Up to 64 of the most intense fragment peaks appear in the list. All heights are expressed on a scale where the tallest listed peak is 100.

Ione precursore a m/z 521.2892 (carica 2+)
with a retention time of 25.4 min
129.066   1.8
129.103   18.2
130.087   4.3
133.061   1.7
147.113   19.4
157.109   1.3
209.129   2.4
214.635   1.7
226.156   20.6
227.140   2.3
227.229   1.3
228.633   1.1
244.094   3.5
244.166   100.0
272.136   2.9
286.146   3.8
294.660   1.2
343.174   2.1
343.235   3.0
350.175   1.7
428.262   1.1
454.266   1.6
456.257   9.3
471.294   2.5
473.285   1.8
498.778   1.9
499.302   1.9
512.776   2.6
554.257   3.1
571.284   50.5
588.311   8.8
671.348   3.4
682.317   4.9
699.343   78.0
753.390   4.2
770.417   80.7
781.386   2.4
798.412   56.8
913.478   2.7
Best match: RDAIDQVPK
Posterior probability: 0.99
Modifications: none | Formula: C44H76N14O15 | Calculated mass: 1040.5615 Da | Precursor mass error: +2.3 ppm | Explained intensity: 94% | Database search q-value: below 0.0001 | Stretches of unproven order: R1-D2
Matched peaks: y1-18 129.103, y1-17 130.087, y1 147.113, y2-18 226.156, y2-17 227.140, b4^2 228.633, int DQ 244.094, y2 244.166, b2 272.136, b5^2 286.146, b3 343.174, y3 343.235, b6^2 350.175, a4 428.262, y4-17 454.266, b4 456.257, y4 471.294, precursor-17^2 512.776, b5-17 554.257, b5 571.284, a6 671.348, b6-17 682.317, b6 699.343, a7 770.417, b7-17 781.386, b7 798.412

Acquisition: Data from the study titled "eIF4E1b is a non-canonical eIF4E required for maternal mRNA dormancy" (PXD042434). Sample from Danio rerio. Proteolytic enzyme: trypsin. The method of fragmentation was HCD.